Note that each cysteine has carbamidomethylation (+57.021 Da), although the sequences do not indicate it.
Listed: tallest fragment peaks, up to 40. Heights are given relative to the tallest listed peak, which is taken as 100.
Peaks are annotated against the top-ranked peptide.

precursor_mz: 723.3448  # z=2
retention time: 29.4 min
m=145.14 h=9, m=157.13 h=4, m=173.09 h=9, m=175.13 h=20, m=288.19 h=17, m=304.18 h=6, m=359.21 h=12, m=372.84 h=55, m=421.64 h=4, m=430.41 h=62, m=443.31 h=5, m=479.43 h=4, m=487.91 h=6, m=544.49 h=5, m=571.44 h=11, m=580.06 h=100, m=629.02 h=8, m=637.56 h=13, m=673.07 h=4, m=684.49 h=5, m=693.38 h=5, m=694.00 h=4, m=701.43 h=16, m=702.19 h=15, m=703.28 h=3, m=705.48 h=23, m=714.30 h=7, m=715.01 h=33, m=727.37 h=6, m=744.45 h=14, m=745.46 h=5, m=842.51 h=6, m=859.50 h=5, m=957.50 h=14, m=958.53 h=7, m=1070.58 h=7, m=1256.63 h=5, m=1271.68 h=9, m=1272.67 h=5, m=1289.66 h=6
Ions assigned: 145.14 a2; 157.13 y1-H2O; 173.09 b2; 175.13 y1; 288.19 b3; 304.18 y2; 359.21 b4; 430.41 y6 2+; 443.31 y3-NH3; 487.91 y7 2+; 544.49 y8 2+; 580.06 y9 2+; 637.56 y10 2+; 673.07 y11 2+; 714.30 p-H2O 2+; 727.37 y5-NH3; 744.45 y5; 745.46 y5 iso1; 842.51 y6-NH3; 859.50 y6; 957.50 y7-NH3; 1070.58 y8-NH3; 1256.63 y10-NH3; 1271.68 b11; 1272.67 b11 iso1
Interpretation: TADALDDFHRER [99%]
Mods: none
Formula: C60H92N20O22
Error: +3.8 ppm
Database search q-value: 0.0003
Protein match: Acetyl-CoA carboxylase, putative (Tb08.10K10.720, Q57YR7)
Measured neutral mass: 1444.675 Da
Stretches of unproven order: F8-R10

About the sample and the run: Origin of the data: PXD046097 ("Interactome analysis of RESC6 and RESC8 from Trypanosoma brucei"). Sample species: Trypanosoma brucei. Sample conditions: strain: procyclic form 29-13; material: mitochondrial extract; extract: streptavidin pulldown of biotinylated proteins; genotype: RESC6-TurboID, RESC14 RNAi. The peptides come from proteins digested with trypsin. MS/MS on Orbitrap Fusion Lumos, fragmentation by HCD. The fragment scans are low resolution (about ±0.5 m/z).